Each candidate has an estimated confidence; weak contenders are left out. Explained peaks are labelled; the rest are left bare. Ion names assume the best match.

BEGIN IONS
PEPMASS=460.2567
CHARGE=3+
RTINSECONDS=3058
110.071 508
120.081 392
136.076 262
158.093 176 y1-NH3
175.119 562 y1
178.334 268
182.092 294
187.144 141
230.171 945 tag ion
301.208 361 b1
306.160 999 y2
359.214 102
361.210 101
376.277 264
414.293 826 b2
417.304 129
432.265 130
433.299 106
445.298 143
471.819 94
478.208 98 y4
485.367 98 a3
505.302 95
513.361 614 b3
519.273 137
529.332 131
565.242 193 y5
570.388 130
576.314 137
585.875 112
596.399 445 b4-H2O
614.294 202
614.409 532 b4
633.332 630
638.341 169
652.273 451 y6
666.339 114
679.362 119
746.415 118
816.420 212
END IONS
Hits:
- (tmt)-ALVTLSSGDMR 0.99
Modified residues: a TMT 6/10/11-plex tag on the N-terminus | Calculated mass: 1377.7489 Da | Intensity explained: 55% | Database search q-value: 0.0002 | Protein match: Replication factor C subunit 5 (RFC5, P40937) | Protein positions: 204-214 | Observed mass: 1377.748 Da | Residues whose order the peaks leave open: G8-D9

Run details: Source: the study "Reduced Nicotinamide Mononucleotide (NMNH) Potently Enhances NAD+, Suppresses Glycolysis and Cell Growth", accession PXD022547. The biological material was derived from Homo sapiens. Sample conditions: material: cultured cells. For digestion, trypsin was used. The instrument was Orbitrap Fusion Lumos, and the fragmentation method was HCD.